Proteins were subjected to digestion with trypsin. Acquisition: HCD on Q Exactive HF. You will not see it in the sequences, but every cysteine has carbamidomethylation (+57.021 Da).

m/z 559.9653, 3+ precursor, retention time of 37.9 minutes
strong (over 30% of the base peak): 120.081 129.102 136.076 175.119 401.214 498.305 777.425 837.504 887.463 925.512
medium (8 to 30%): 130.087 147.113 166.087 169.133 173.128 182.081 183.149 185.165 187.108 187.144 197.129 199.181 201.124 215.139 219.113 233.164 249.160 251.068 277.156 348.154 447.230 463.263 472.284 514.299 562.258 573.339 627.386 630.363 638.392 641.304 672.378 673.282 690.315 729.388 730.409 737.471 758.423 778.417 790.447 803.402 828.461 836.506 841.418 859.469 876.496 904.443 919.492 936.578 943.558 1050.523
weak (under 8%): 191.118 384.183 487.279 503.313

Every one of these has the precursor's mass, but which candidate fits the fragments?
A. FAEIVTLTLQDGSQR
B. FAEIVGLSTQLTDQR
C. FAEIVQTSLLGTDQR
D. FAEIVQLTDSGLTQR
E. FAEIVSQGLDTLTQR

FAEIVTLTLQDGSQR (A).

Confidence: 99%
Marked peaks:
immonium F 120.08
y1+ 175.12
y6+ 690.32
y4+ 447.23
y5+ 562.26
y7+ 803.40
y8+ 904.44
b2+ 219.11
y6-NH3+ 673.28
b3+ 348.15
a2+ 191.12